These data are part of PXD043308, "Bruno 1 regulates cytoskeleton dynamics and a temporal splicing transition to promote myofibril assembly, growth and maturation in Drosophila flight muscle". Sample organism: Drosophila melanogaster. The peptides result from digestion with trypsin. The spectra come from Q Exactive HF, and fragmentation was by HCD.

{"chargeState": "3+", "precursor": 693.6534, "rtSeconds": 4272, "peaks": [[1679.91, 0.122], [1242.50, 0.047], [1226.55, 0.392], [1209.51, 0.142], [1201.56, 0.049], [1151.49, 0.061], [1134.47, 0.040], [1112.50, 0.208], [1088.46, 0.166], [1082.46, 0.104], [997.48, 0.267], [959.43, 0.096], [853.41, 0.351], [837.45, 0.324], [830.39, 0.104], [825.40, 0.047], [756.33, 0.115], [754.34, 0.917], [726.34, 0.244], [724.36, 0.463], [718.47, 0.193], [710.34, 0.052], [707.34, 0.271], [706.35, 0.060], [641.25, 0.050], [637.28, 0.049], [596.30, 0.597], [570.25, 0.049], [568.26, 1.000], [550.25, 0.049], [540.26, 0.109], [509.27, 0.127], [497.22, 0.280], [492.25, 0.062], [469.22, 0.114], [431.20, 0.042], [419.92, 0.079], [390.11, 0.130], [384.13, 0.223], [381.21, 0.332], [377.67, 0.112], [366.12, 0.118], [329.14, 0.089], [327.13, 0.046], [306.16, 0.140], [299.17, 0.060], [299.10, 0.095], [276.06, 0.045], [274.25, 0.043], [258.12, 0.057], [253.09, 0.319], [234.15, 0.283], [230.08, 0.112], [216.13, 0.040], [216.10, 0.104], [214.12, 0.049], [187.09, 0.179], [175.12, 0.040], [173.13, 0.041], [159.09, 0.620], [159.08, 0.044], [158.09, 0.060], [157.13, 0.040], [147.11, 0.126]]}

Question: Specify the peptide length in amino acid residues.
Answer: Residues: 17.

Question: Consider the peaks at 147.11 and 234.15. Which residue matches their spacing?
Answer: Difference 87.04, in line with serine (S) (residue mass 87.03).

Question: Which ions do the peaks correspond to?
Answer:
147.11	y1
234.15	y2
381.21	y3
509.27	y4
596.30	y5
724.36	y6
837.45	y7
997.48	y8
1112.50	y9
1226.55	y10
253.09	b2
384.13	b3
497.22	b4
568.26	b5
754.34	b6
377.67	b6²⁺
853.41	b7
1082.46	b9
1242.50	b10
216.13	y2-H2O
492.25	y4-NH3
706.35	y6-H2O
707.34	y6-NH3
1209.51	y10-NH3
366.12	b3-H2O
550.25	b5-H2O
469.22	a4
540.26	a5
726.34	a6
214.12	int. VN
216.10	int. QS
230.08	int. ND
258.12	int. AW
276.06	int. DC(cam)
329.14	int. VND
390.11	int. NDC(cam)
431.20	int. DMLA
159.09	immonium W

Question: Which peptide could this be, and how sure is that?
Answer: HDMLAWVNDC(cam)LQSQFSK (prob. 99%)
Probable second peptide in the scan: NALEEFVYDMR, charge 2, m/z 693.82; its peaks: y1 175.12, b3 299.17, y2 306.16, y6 830.39, y7 959.43, y9 1201.56